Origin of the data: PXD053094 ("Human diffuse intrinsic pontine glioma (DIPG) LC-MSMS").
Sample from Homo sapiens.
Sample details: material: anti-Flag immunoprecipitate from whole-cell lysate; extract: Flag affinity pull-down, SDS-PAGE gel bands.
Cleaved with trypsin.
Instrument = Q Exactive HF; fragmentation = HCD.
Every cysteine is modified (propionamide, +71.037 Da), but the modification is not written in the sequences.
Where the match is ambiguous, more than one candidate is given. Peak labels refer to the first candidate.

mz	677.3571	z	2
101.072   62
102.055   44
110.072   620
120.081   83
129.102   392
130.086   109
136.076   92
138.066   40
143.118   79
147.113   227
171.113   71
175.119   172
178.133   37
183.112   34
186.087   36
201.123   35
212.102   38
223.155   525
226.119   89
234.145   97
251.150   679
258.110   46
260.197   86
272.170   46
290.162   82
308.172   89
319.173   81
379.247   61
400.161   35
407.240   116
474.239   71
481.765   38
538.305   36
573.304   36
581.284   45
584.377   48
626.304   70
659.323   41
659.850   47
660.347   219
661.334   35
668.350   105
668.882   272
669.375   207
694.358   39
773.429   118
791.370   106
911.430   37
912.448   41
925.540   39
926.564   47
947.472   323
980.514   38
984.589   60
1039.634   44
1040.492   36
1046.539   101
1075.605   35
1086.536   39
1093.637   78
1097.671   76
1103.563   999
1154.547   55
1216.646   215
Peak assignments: 175.119 (y(1) +R); 474.239 (y(4) +ANN); 573.304 (y(5) +V); 660.347 (y(6) +S); 773.429 (y(7) +I); 947.472 (y(8) +C); 1046.539 (y(9) +V); 1103.563 (y(10) +G); 1216.646 (y(11) +I); 251.150 (b(2) +HI); 308.172 (b(3) +G); 407.240 (b(4) +V); 581.284 (b(5) +C); 1086.536 (y(10)-NH3); 290.162 (b(3)-H2O); 223.155 (a(2)); 379.247 (a(4)); 668.350 (precursor-H2O²⁺); 143.118 (int. IG-CO); 171.113 (int. IG); 183.112 (int. IS-H2O); 186.087 (int. AN); 201.123 (int. IS); 110.072 (imm. H)
Interpretation: HIGVCISVANNR (tentative, 50%); alternatively HLGVCISVANNR (tentative, 50%)
Leucine and isoleucine cannot be told apart here.
Precursor neutral mass: 1352.700 Da